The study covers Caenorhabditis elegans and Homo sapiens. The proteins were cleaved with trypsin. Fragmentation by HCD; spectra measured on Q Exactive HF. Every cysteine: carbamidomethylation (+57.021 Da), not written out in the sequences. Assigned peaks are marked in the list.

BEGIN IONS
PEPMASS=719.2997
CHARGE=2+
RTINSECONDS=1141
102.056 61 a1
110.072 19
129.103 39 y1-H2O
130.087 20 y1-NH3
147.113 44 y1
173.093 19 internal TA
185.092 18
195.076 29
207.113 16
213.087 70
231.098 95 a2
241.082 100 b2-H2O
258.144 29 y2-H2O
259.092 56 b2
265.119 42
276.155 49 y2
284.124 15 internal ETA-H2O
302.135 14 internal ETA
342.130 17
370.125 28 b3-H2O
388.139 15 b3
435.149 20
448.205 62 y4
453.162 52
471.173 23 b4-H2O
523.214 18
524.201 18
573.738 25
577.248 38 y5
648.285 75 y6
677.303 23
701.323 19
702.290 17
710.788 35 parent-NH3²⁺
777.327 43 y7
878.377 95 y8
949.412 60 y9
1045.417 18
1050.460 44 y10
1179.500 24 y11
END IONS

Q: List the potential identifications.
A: EEETATEAEGDEK
Estimated probability: 99%

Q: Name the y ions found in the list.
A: y1, y2, y4, y5, y6, y7, y8, y9, y10 and y11.